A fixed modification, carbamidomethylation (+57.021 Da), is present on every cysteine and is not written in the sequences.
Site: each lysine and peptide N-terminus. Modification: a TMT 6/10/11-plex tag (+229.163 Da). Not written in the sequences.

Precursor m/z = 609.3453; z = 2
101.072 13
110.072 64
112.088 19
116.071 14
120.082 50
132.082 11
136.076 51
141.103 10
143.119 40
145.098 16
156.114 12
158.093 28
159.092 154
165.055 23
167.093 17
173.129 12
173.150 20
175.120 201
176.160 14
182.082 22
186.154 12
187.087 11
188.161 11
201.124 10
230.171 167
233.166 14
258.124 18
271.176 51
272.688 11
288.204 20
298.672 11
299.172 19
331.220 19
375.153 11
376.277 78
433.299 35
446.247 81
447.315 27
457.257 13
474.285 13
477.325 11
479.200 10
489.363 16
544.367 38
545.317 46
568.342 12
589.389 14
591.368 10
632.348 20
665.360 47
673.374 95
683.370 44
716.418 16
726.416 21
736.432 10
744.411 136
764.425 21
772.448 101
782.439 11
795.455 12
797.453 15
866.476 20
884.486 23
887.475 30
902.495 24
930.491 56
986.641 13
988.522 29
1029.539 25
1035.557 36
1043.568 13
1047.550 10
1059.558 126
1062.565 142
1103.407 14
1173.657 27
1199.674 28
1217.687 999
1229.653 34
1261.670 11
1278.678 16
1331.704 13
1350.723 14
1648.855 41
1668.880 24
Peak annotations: y1 175.120, y2 288.204, y3 474.285, y6 772.448, y7 887.475, b1 331.220, b2 446.247, b3 545.317, b4 673.374, b5 744.411, b6 930.491, b7 1043.568, y1-NH3 158.093, y2-NH3 271.176, y3-NH3 457.257, a5 716.418, a6 902.495, precursor 1217.687, VQA internal 299.172, immonium Q 101.072, immonium R-NH3 112.088, immonium W 159.092, tag ion 230.171
Sequence: TDVQAWIR
Conf.: 0.99
Monoisotopic mass: 1216.6767 Da; Source protein: Lysozyme C (LYZ, P00698); Protein's organism: Gallus gallus; Measured neutral mass: 1216.676 Da

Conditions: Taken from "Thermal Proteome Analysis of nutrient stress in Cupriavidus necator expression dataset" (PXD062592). organism=Cupriavidus necator H16. The sample: strain: H16; material: cells. For digestion, trypsin was used. MS/MS acquired on Q Exactive. Multiply charged fragments may be listed at their singly charged m/z, since the data were charge-deconvoluted.